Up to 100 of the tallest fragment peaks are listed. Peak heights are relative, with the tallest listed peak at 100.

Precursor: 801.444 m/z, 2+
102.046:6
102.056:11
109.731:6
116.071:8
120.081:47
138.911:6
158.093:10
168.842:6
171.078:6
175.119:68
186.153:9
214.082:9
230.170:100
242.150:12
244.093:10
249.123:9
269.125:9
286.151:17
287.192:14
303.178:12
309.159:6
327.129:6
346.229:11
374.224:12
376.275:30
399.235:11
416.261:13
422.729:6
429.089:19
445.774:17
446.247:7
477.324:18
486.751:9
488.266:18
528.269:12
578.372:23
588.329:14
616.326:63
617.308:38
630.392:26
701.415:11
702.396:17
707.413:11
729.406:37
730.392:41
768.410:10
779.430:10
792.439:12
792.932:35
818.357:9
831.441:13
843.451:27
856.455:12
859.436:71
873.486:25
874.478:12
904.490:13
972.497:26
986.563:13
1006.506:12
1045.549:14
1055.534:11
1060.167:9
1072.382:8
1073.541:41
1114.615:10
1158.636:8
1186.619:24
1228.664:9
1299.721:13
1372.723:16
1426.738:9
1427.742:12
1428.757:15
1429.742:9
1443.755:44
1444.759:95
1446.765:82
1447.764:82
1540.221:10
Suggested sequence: [TMT6plex]-GSNQLNETLLQR
Estimated probability: 0.99
Other possibilities: nothing close
Molecular formula: C64[13C]4H117N20[15N]O23
Calculated mass: 1600.8736 Da
Intensity explained: 44%
Bonds covered: 11 of 11
Observed mass: 1600.873 Da
Identified fragments:
imm E: 102.056
y1-NH3: 158.093
y1: 175.119
tag ion: 230.170
y2-NH3: 286.151
b1: 287.192
y2: 303.178
a2: 346.229
b2: 374.224
y3-NH3: 399.235
y3: 416.261
b3: 488.266
a4: 588.329
b4: 616.326
y5: 630.392
a5: 701.415
b5: 729.406
precursor-H2O^2: 792.439
precursor-NH3^2: 792.932
b6: 843.451
y7-NH3: 856.455
y7: 873.486
b7: 972.497
y8: 986.563
a8: 1045.549
b8-H2O: 1055.534
b8: 1073.541
y9: 1114.615
a9: 1158.636
b9: 1186.619
y10: 1228.664
b10: 1299.721

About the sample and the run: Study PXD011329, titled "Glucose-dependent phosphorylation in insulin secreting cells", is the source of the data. Species of origin: Rattus norvegicus. Recorded for this sample: strain: INS-1E; material: cell lysate; medium: Krebs-Ringer bicarbonate HEPES buffer; multiplexed conditions: high glucose 16.7 mM and low glucose 2.5 mM at 5, 30 and 60 min. Cleavage enzyme: trypsin. Acquired on LTQ Orbitrap Elite.